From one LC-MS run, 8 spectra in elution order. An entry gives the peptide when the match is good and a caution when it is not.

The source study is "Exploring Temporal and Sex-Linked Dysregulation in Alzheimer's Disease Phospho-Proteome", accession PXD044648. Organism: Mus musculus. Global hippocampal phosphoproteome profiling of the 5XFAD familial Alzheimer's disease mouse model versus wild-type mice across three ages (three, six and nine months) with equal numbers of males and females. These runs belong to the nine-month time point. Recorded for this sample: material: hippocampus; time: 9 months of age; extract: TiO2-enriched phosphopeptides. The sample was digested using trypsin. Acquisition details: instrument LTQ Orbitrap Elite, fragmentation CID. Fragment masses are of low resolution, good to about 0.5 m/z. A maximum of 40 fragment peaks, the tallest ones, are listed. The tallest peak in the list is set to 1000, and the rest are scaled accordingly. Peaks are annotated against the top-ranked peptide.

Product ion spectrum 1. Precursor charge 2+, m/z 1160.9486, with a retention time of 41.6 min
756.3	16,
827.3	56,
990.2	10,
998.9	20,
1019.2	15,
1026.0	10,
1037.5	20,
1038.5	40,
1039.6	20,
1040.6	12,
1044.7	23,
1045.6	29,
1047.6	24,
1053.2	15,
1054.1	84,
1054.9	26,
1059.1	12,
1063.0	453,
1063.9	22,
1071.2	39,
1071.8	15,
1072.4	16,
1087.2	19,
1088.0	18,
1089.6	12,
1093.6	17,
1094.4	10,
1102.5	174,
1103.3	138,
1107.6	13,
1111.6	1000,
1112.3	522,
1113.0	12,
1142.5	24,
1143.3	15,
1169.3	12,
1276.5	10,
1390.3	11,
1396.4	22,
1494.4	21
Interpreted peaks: y13 (1494.4), y13-98 (1396.4), p-98^2+ (1111.6)
Leading candidate: TARPNSEAPLS[+79.9663]GSEDADDS[+79.9663]NK 0.40; or TARPNSEAPLS[+79.9663]GS[+79.9663]EDADDSNK 0.30; or TARPNSEAPLSGS[+79.9663]EDADDS[+79.9663]NK 0.20

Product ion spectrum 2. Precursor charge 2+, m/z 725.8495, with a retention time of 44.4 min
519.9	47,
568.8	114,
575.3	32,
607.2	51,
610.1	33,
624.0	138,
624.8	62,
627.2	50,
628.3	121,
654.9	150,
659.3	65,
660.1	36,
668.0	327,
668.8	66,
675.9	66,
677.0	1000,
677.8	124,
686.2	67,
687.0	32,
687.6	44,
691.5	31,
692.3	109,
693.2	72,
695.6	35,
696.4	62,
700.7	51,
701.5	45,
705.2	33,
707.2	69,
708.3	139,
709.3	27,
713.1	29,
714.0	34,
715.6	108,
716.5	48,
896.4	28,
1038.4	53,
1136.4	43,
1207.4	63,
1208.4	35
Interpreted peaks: y9^2+ (568.8), b10 (1207.4), y9-98 (1038.4), y10-18^2+ (624.0), p-98^2+ (677.0), b10 isotope (1208.4)
Leading candidate: SVQPTS[+79.9663]EERIPK 0.60; or SVQPT[+79.9663]SEERIPK 0.30

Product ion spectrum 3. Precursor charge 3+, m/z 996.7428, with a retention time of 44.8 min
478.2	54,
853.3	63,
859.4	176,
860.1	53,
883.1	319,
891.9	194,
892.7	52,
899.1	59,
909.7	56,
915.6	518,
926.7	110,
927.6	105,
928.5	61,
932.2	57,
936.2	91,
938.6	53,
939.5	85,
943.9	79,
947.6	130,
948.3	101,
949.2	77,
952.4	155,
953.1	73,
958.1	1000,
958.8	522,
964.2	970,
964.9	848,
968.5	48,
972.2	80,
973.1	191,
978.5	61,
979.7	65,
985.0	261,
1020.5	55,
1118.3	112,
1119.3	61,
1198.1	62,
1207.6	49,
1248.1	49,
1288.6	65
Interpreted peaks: y4 (478.2), y8 (932.2), y10 (1118.3), y24^3+ (891.9), y25^3+ (915.6), b17^2+ (936.2), y10-98 (1020.5), y25-98^3+ (883.1), y23^3+ or y24-98^3+ (859.4), p-98^3+ (964.2), y10 isotope (1119.3)
Leading candidate: EDAPPEDKESESEAKLDGETAS[+79.9663]DSESR 0.40; or EDAPPEDKESESEAKLDGET[+79.9663]ASDSESR 0.20; or EDAPPEDKESESEAKLDGETASDS[+79.9663]ESR 0.10; or EDAPPEDKESESEAKLDGETASDSES[+79.9663]R 0.10

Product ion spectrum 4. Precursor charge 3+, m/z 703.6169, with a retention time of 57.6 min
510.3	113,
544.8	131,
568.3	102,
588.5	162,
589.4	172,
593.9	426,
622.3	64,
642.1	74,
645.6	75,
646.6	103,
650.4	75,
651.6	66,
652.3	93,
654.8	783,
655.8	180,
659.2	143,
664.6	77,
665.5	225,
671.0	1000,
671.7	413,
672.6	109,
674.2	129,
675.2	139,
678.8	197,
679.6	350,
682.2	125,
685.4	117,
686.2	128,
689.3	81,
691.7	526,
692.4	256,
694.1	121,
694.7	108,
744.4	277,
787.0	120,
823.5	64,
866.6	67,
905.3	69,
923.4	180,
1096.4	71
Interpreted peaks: y9^2+ (510.3), y11^2+ (650.4), y13^2+ (744.4), y15^2+ (823.5), b6 (622.3), b9 (923.4), b13^2+ (686.2), y10-98^2+ (544.8), y10^2+ or b12-98^2+ (593.9), p-98^3+ (671.0)
Leading candidate: DYNASASTIS[+79.9663]PPSSMEEDK 0.90
Calculated mass: 2107.8293 Da
Share of listed intensity explained: 32%
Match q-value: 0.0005

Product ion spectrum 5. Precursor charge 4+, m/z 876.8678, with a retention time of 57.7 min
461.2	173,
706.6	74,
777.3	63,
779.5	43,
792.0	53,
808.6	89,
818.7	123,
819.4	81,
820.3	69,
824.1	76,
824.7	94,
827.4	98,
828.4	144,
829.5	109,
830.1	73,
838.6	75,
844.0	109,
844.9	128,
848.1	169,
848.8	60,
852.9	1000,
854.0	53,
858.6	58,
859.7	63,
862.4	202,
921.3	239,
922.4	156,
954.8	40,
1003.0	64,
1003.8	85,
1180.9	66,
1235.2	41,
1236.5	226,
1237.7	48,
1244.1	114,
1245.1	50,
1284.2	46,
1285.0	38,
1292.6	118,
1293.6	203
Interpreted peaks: y8 (921.3), y8^2+ (461.2), y15^2+ (824.7), b23^2+ (1292.6), p-98^4+ (852.9), y8 isotope (922.4)
Leading candidate: VS[+79.9663]EEAESQQWDTSKGDQVSQNGLPAEQGS[+79.9663]PR 0.20; or VSEEAES[+79.9663]QQWDTSKGDQVSQNGLPAEQGS[+79.9663]PR 0.15; or VSEEAESQQWDTSKGDQVS[+79.9663]QNGLPAEQGS[+79.9663]PR 0.15; or VSEEAESQQWDTS[+79.9663]KGDQVSQNGLPAEQGS[+79.9663]PR 0.05

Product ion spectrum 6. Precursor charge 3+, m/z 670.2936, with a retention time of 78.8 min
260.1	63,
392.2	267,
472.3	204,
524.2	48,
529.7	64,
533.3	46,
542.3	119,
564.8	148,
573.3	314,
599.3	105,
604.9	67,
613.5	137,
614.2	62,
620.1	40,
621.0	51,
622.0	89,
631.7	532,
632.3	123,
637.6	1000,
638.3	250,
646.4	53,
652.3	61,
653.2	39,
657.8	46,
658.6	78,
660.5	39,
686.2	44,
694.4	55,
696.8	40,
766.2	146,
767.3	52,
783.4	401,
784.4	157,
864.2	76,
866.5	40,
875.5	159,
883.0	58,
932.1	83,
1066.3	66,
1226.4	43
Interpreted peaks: y2 (260.1), y5 (599.3), y6 (686.2), y7 (783.4), y7^2+ (392.2), y8^2+ (472.3), y9^2+ (529.7), y10^2+ (573.3), y11^2+ (638.3), y12^2+ (694.4), b5 (622.0), b7 (864.2), b9 (1066.3), b10 (1226.4), b15^2+ (875.5), b16^2+ (932.1), b5-98 (524.2), b7-98 (766.2), b12-18^2+ (696.8), b16-98^2+ (883.0), b10-98^2+ or y10-17^2+ (564.8), b10^2+ or b11-98^2+ (613.5), p-98^3+ (637.6), b7-98 isotope (767.3), y7 isotope (784.4)
Leading candidate: S[+79.9663]PPEMLESDC[+57.0215]PSPLELK 0.75; or SPPEMLES[+79.9663]DC[+57.0215]PSPLELK 0.20

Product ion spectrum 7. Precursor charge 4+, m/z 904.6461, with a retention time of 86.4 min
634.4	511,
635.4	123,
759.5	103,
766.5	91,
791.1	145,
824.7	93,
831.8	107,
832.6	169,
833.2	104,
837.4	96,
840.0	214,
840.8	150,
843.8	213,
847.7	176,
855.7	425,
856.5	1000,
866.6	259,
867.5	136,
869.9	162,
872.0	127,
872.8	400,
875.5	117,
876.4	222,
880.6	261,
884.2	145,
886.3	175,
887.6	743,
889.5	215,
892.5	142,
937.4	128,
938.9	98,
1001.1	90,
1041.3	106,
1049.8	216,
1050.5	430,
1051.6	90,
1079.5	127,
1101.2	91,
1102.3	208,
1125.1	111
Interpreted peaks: y15^2+ (634.4)
Leading candidate: LIPLDEEC[+57.0215]AMDETPYVETLEPGGSGGS[+79.9663]PDGAGGSK 0.30; or LIPLDEEC[+57.0215]AMDETPYVETLEPGGSGGSPDGAGGS[+79.9663]K 0.15; or LIPLDEEC[+57.0215]AMDETPYVETLEPGGS[+79.9663]GGSPDGAGGSK 0.10; or GLSLM[+15.9949]SSQGSVDSDHLGYDGGSSGSDSEGPGETLGEK 0.05

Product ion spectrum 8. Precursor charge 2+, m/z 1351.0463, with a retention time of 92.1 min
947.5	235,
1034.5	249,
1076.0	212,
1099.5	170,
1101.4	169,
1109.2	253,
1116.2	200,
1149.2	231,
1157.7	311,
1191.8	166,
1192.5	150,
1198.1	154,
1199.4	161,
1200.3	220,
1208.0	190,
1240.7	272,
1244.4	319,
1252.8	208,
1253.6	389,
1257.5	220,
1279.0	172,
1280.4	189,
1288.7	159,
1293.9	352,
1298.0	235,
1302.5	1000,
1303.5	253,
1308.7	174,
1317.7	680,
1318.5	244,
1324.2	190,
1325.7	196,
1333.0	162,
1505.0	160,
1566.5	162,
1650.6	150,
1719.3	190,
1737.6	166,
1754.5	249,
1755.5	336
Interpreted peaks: y9 (947.5), y10 (1034.5), y23^2+ (1293.9), b10 (1199.4), b13 (1566.5), b15 (1754.5), y23-98^2+ (1244.4), b10-98 (1101.4), b14-17 (1650.6), b15-17 (1737.6), b20-98^2+ (1076.0), b21-98^2+ (1157.7), b23-98^2+ (1257.5), p-98^2+ (1302.5), b15 isotope (1755.5)
Leading candidate: DKEET[+79.9663]EGNESS[+79.9663]EATSPVNAIYSLA 0.20; or DKEETEGNES[+79.9663]S[+79.9663]EATSPVNAIYSLA 0.20; or DKEETEGNES[+79.9663]SEATS[+79.9663]PVNAIYSLA 0.10; or DKEET[+79.9663]EGNES[+79.9663]SEATSPVNAIYSLA 0.10